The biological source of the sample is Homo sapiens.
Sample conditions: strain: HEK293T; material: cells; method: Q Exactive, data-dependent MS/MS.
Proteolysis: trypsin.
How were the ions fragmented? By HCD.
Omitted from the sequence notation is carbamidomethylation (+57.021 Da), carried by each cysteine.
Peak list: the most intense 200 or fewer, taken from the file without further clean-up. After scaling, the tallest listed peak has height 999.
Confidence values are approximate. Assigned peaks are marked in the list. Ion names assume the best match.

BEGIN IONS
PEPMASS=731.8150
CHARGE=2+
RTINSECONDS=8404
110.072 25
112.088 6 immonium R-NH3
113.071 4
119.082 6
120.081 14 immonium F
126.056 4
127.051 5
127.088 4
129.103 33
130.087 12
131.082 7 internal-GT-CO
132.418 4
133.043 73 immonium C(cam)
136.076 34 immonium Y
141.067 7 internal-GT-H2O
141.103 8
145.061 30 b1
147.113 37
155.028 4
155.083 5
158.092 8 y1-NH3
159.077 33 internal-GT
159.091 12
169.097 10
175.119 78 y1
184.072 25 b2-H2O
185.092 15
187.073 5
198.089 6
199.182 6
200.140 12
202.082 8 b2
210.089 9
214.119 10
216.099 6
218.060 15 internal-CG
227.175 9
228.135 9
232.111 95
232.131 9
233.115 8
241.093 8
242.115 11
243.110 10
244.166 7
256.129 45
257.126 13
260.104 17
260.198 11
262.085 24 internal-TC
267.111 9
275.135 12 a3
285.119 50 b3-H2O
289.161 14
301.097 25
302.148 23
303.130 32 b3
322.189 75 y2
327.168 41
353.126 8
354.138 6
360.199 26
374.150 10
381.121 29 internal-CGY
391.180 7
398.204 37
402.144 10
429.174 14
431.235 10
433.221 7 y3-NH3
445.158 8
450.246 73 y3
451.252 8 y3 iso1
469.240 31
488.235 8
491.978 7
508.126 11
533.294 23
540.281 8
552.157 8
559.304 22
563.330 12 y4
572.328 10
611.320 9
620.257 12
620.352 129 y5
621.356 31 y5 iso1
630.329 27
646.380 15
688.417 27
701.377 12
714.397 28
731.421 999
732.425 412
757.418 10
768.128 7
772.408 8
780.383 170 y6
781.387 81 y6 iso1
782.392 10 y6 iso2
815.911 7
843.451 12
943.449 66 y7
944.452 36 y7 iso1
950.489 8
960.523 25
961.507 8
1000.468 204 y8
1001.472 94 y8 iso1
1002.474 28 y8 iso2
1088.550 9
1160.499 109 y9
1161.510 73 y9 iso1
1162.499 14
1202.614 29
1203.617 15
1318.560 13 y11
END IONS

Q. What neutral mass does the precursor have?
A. Subtract 1.00728 from the m/z and multiply the result by 2: 1461.615 Da.

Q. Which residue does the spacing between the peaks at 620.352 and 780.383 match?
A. With a residue mass of 160.031, cysteine (C) with carbamidomethylation matches the gap of 160.031.

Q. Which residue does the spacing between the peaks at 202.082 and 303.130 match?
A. Here the gap is 101.048, a match for threonine (T) with its residue mass of 101.048.

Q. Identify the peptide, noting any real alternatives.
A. [+43.0058]-TGTCGYCGLQFR
Probability correct: 99%

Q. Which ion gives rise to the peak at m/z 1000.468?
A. The peak at m/z 1000.468 comes from y8, that is, the last 8 residues (GYCGLQFR), charge 1+.

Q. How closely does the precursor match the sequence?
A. +1.7 ppm, based on a calculated m/z of 731.8137.

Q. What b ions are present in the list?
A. b1, b2 and b3.

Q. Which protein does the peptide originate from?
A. NADH dehydrogenase [ubiquinone] iron-sulfur protein 6, mitochondrial (NDUFS6, O75380), residues 109 to 120.